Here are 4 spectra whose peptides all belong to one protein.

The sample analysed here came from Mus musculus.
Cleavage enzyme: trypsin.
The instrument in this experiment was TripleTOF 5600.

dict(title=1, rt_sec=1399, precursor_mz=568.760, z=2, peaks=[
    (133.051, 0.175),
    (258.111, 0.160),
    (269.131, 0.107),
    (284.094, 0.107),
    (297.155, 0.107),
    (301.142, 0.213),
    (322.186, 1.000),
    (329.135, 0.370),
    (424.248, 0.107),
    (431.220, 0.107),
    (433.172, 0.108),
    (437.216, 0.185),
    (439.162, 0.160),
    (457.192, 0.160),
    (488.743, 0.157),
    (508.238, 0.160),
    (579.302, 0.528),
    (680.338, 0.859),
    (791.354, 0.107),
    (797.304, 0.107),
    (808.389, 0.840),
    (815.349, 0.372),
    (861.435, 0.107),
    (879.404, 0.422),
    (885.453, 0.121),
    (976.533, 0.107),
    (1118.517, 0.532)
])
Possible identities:
1. C[+57.0215]PAQTAADFR: 0.99
Peak annotations: y2 at 322.186, y3 at 437.216, y6 at 680.338, y7 at 808.389, y9^2+ at 488.743, b4 at 457.192, b8 at 815.349, y7-NH3 at 791.354, y8-H2O at 861.435, y8-H2O^2+ at 431.220, AAD internal at 258.111, PAQ internal at 297.155

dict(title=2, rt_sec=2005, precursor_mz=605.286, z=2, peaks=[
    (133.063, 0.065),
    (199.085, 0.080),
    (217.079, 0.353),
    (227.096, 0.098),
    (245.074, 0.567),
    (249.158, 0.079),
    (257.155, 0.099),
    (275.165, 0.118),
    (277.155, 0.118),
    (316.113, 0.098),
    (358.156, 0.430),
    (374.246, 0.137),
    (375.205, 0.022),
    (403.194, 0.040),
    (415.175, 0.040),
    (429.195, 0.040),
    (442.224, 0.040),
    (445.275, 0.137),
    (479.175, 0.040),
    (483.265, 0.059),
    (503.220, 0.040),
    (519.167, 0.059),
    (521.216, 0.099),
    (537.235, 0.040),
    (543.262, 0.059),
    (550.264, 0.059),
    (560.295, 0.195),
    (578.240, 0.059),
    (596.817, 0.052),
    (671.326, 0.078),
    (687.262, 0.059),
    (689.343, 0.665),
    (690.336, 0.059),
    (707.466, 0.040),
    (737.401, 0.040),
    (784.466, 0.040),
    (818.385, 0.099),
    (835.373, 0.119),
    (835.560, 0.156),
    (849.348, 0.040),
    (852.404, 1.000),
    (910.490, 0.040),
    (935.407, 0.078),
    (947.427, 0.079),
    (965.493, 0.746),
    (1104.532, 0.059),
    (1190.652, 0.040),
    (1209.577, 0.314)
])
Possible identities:
1. DELYEDAVQK: 0.99
Peak annotations: y2 at 275.165, y3 at 374.246, y4 at 445.275, y5 at 560.295, y6 at 689.343, y7 at 852.404, y8 at 965.493, b2 at 245.074, b3 at 358.156, b4 at 521.216, b8 at 935.407, y6-H2O at 671.326, y7-NH3 at 835.373, b4-H2O at 503.220, a2 at 217.079, LY-CO internal at 249.158, LY internal at 277.155, EDA internal at 316.113, YEDA internal at 479.175

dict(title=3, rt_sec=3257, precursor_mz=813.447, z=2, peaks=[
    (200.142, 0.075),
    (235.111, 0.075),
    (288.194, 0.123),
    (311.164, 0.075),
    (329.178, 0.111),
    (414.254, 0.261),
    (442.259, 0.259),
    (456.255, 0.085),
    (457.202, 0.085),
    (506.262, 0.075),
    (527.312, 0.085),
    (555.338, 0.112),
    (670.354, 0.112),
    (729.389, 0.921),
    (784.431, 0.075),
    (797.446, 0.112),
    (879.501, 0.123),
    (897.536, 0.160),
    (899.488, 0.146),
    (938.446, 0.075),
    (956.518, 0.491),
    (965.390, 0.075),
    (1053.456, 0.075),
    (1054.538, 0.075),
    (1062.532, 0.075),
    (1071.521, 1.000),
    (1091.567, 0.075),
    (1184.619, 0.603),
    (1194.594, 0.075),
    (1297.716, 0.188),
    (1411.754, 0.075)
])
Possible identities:
1. LTNILDGGIPNTELR: 0.99
Peak annotations: y6 at 729.389, y8 at 899.488, y9 at 956.518, y11 at 1184.619, y12 at 1297.716, y13 at 1411.754, b3 at 329.178, b4 at 442.259, b8 at 784.431, b9-H2O at 879.501, b11-NH3 at 1091.567

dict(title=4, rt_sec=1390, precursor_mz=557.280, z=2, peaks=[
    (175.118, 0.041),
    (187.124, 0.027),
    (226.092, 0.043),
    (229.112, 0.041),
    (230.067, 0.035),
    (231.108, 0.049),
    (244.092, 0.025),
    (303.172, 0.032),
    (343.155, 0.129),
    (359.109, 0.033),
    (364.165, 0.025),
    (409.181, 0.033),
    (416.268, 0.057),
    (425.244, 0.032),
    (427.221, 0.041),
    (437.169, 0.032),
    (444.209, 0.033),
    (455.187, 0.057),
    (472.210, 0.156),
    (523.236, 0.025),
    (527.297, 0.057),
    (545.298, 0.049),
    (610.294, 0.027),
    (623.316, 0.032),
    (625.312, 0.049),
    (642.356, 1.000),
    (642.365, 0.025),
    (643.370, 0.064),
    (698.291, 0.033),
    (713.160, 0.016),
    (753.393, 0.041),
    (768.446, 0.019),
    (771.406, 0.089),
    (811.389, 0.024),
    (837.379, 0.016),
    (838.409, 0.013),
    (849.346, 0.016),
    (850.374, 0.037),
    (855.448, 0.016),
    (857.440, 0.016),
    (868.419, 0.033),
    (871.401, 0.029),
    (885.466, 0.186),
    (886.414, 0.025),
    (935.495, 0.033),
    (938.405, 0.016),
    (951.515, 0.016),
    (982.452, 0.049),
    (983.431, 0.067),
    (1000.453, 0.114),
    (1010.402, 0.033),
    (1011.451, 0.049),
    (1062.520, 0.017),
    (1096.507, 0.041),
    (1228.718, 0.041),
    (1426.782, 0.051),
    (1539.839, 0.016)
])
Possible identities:
1. LDNEPEIQR: 0.99
Peak annotations: y1 at 175.118, y2 at 303.172, y3 at 416.268, y4 at 545.298, y5 at 642.356, y6 at 771.406, y8 at 1000.453, b3 at 343.155, b4 at 472.210, b6 at 698.291, b7 at 811.389, y4-H2O at 527.297, y6-H2O at 753.393, y7-NH3 at 868.419, y8-H2O at 982.452, y8-NH3 at 983.431, a4 at 444.209, NE internal at 244.092

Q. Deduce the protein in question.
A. Peroxisomal acyl-coenzyme A oxidase 2 (Acox2, Q9QXD1).

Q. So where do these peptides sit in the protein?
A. LTNILDGGIPNTELR (36-50), DELYEDAVQK (74-83), CPAQTAADFR (485-494), LDNEPEIQR (562-570).

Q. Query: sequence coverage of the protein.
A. They cover 6% of the protein, 44 of its 681 residues.